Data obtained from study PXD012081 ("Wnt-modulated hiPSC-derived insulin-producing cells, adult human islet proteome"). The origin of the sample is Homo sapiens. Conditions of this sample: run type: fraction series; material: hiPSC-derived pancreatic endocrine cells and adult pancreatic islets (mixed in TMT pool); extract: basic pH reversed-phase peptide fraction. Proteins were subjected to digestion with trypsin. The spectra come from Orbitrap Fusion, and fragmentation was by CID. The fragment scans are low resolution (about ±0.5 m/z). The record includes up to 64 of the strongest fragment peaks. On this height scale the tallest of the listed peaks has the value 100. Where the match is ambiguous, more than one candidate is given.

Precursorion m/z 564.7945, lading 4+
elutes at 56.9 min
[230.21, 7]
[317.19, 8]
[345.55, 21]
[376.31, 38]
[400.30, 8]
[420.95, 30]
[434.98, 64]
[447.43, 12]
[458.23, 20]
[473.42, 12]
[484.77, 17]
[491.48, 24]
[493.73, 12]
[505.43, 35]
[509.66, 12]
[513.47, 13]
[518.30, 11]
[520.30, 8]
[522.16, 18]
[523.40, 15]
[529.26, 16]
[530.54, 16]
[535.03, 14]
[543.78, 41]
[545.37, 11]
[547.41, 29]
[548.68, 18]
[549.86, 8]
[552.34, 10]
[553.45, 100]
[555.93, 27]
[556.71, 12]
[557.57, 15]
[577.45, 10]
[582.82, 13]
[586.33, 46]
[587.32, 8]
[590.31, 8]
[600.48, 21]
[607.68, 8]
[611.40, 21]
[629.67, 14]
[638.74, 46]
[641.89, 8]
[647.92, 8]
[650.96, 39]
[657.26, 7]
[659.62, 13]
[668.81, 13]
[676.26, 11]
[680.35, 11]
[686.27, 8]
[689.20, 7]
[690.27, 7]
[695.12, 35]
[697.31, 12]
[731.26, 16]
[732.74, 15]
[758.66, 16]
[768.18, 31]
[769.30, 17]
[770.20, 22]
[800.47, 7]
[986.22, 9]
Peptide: [TMT6plex]-EEVSGHLYSGSTGHQIGLR (prob. 99%)
Bonds covered: 8 of 18; Source protein: Protein FAM234A (FAM234A, Q9H0X4); Protein positions: 235-253; Neutral mass: 2255.149 Da
Annotation: b6^2+ (434.98) | y4 (458.23) | y9^2+ (484.77) | b7^2+ (491.48) | y10^2+ (513.47) | y16^3+ or b14^3+ (557.57) | y5 (586.33) | y17^3+ (590.31) | b15^3+ (600.48) | y12^2+ (638.74) | y13^2+ (695.12) | b5 (731.26)